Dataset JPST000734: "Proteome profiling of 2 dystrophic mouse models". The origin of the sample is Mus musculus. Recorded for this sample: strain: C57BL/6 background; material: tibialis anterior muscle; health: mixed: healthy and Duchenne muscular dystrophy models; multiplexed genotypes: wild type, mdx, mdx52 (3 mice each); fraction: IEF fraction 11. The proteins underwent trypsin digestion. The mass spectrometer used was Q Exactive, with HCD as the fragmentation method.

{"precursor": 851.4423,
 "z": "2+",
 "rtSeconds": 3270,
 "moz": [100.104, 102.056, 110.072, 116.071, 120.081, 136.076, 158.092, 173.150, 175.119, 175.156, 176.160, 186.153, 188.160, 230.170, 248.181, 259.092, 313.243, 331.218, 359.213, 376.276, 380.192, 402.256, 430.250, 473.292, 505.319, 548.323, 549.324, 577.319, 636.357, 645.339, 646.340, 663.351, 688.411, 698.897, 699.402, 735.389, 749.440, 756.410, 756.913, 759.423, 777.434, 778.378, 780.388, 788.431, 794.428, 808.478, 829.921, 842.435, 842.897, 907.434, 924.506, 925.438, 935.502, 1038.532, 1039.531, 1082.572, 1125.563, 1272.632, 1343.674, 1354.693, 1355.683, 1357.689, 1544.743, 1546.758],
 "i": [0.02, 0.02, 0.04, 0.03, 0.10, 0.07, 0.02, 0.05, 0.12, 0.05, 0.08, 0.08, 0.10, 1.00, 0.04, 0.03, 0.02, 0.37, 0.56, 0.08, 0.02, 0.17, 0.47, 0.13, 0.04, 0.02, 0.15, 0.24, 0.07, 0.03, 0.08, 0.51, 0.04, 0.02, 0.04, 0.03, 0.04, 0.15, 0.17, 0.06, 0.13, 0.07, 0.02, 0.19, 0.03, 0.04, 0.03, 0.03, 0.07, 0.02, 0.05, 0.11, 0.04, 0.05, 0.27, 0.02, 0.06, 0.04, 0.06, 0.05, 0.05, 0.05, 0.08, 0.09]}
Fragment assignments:
| m/z | ion |
|---|---|
| 102.06 | immonium E |
| 120.08 | immonium F |
| 230.17 | whole tag |
| 331.22 | a1 |
| 359.21 | b1 |
| 402.26 | a2 |
| 430.25 | b2 |
| 473.29 | DK[+229.1629] internal |
| 549.32 | a3 |
| 577.32 | b3 |
| 645.34 | y4-H2O |
| 646.34 | b4-H2O |
| 663.35 | y4 |
| 698.90 | b8²⁺ |
| 735.39 | FDK[+229.1629]D internal |
| 749.44 | a5 |
| 756.41 | b9²⁺ |
| 756.91 | b9²⁺+i |
| 759.42 | b5-H2O |
| 777.43 | b5 |
| 778.38 | y5 |
| 842.44 | precursor-H2O²⁺ |
| 907.43 | y6-H2O |
| 924.51 | b6 |
| 925.44 | y6 |
| 1038.53 | y7 |
| 1039.53 | b7 |
| 1125.56 | y8 |
| 1272.63 | y9 |
| 1343.67 | y10 |
Best hit: [+229.1629]-EAFSLFDK[+229.1629]DGD (0.99)
Chemical formula: C71[13C]8H118N14[15N]2O25 | Cleavages seen: 9 of 10 | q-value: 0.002 | Termini: one end was not made by the enzyme | Order not shown by the fragments: G10-D11